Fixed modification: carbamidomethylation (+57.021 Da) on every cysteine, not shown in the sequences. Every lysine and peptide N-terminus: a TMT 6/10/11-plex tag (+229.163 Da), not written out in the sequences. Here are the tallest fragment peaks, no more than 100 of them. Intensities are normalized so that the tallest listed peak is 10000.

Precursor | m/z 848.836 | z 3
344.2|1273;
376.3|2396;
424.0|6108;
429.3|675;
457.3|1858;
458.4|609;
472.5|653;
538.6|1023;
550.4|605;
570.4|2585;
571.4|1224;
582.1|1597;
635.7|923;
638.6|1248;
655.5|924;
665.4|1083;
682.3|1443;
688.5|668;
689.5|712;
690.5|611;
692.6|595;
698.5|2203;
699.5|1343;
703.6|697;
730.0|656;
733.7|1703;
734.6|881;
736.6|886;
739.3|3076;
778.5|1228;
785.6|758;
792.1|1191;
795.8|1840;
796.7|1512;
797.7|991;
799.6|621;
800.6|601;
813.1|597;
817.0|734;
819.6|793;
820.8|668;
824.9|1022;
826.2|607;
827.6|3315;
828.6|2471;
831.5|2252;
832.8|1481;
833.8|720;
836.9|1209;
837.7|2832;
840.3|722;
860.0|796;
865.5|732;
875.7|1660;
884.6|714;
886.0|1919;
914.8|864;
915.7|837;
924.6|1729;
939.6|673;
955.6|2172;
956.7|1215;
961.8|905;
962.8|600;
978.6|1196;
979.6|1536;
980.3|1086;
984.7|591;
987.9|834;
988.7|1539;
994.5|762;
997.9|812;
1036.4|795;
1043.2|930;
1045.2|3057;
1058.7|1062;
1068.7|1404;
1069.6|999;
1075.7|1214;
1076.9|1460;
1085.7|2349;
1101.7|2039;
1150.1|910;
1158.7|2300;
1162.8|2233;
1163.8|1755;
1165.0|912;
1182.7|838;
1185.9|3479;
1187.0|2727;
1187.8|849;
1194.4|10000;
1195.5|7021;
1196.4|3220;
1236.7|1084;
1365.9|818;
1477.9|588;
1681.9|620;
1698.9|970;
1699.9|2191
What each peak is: 344.2 [b1]; 376.3 [y1]; 424.0 [y3^2]; 429.3 [a2]; 457.3 [b2]; 458.4 [b2 M+1]; 538.6 [y5^2]; 570.4 [b3]; 571.4 [b3 M+1]; 582.1 [y6^2]; 635.7 [b9^2]; 638.6 [y7^2]; 698.5 [b4]; 730.0 [y9-18^2]; 733.7 [y2]; 734.6 [y2 M+1]; 739.3 [y9^2]; 795.8 [y10^2]; 799.6 [a5]; 827.6 [b5]; 955.6 [b6]; 956.7 [b6 M+1]; 961.8 [y4]; 962.8 [y4 M+1]; 1058.7 [y5-17]; 1068.7 [b7]; 1069.6 [b7 M+1]; 1075.7 [y5]; 1162.8 [y6]; 1163.8 [y6 M+1]; 1182.7 [b8]; 1681.9 [b13-17]; 1698.9 [b13]
Suggested sequence: NLLQEQLNSLSNDIKK - 0.99
Mods: only the fixed ones
Molecular formula: C103[13C]12H197N26[15N]3O34
Share of listed intensity explained: 35%
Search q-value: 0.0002
Species: Homo sapiens

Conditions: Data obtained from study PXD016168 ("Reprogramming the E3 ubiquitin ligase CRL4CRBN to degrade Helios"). The sample comes from Homo sapiens. Conditions of this sample: run type: fraction series; strain: Jurkat; material: cells; health: T-cell acute lymphoblastic leukemia cell line; time: 4 hours; tmt channels: vehicle (DMSO) x3, ALV1 1 µM, ALV2 1 µM; fraction: 22. The protease used was trypsin. The spectra come from Orbitrap Fusion Lumos, and fragmentation was by CID. Fragments were measured at unit resolution, so match them within 0.5 m/z.